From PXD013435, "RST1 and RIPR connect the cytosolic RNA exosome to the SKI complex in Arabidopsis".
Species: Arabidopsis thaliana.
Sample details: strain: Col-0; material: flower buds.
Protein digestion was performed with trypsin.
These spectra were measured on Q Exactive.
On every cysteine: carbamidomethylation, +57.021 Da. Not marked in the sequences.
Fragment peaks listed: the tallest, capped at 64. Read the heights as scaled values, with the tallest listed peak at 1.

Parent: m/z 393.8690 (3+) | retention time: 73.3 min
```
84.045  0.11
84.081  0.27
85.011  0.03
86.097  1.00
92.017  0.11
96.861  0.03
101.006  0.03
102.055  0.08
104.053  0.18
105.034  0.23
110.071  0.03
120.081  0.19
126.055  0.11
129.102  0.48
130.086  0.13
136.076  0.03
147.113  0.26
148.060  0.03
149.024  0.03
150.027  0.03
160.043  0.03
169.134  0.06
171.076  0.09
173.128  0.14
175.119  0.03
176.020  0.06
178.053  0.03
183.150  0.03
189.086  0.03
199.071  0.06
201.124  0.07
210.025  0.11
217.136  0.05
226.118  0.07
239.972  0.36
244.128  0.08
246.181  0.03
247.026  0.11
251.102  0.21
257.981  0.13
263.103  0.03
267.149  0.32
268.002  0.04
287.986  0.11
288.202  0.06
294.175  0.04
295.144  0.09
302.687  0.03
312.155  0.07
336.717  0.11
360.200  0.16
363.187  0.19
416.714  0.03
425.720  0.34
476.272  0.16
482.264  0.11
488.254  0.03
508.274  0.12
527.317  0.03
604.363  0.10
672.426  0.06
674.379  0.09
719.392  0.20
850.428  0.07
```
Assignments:
  84.045 E-18 immonium
  84.081 K-17 immonium
  86.097 L/I immonium
  102.055 a1
  104.053 M immonium
  129.102 y1-18
  130.086 y1-17
  147.113 y1
  173.128 internal SL-28
  189.086 a2
  199.071 b2-18
  201.124 internal SL
  244.128 internal DK
  294.175 y5-17^2+
  302.687 y5^2+
  312.155 b3-18
  360.200 y6^2+
  363.187 y3
  416.714 y7-18^2+
  425.720 y7^2+
  476.272 y4
  482.264 y8^2+
  488.254 internal LMDK
  604.363 y5
  719.392 y6
  850.428 y7
Best hit: ESLMDKISEK - high, 99%
PTMs: none
Calculated mass: 1178.5853 Da
Precursor error: -0.1 ppm
Bonds covered: 7 of 9
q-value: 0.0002
Species: Arabidopsis thaliana
Measured neutral mass: 1178.585 Da